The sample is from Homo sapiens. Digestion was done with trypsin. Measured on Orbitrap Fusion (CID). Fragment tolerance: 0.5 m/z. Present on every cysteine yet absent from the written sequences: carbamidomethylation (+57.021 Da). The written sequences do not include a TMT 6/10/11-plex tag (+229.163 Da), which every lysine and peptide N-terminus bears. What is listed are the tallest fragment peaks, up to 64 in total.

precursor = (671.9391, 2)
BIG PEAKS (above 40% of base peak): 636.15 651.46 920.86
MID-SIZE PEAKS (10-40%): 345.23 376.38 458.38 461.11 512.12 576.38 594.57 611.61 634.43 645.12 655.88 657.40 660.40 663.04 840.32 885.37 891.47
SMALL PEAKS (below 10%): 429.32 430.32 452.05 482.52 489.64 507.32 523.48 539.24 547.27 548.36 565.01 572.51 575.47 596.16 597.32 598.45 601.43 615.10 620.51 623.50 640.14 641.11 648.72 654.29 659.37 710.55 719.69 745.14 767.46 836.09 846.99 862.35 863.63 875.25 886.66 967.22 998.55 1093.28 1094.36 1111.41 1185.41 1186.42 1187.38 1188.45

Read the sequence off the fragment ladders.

The 2+ precursor ion, m/z 671.9391, has neutral mass 1341.864 Da.

y-ion series, C-terminus onward, starting at 19.018 (water plus a proton):
y1 376.38: +357.36 = K(+229.16)
y2 489.64: +113.26 = L/I
y3 576.38: +86.74 = S
Remaining mass between the last y ion and MH+: 766.49 = an unassigned stretch

b series read N-terminus first; origin at a proton (1.007):
b1 345.23: +344.22 = D with the terminal +229.16
b2 458.38: +113.15 = L/I
b? 767.46: +309.08 = an unassigned stretch
From the final b ion to the full peptide (MH+, water subtracted): 557.40 = an unassigned stretch

Sequence with mass gaps: DL[309.08 Da]SLK. Each L may be isoleucine.

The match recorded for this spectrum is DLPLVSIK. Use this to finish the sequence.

309.08 Da is PLV, whose residues add up to 309.205.
Whole peptide: calculated 1341.864 Da, measured 1341.864.

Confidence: good, 95%
Ion assignments: 376.38 -> y1 | 489.64 -> y2 | 576.38 -> y3 | 345.23 -> b1 | 458.38 -> b2 | 767.46 -> b5 | 430.32 -> a2 | 663.04 -> parent-18^2+